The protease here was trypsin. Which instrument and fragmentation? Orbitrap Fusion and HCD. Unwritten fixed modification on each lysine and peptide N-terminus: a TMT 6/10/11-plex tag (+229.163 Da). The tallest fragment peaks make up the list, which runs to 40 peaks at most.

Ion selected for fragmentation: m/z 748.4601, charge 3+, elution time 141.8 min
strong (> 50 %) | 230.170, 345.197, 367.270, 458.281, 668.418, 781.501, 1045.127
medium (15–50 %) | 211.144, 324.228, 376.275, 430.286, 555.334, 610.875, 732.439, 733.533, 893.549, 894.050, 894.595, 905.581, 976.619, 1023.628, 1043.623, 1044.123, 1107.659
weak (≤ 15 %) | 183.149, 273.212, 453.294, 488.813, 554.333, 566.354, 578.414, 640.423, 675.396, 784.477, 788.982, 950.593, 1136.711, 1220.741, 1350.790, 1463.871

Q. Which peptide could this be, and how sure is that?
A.
#1 DLPLLLEIMAGDKK [0.99]

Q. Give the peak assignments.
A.
mz,ion
376.275,y1 +K
733.533,y2 +K
367.270,y2^2
905.581,y4 +GD
453.294,y4^2
976.619,y5 +A
488.813,y5^2
1107.659,y6 +M
554.333,y6^2
1220.741,y7 +I
610.875,y7^2
675.396,y8^2 +E
893.549,y12^2
345.197,b1 +D
458.281,b2 +L
555.334,b3 +P
668.418,b4 +L
781.501,b5 +L
1023.628,b7 +LE
1136.711,b8 +I
430.286,a2
640.423,a4
183.149,internal LP-28
211.144,internal LP
324.228,internal LPL
566.354,internal PLLLE
230.170,cleaved tag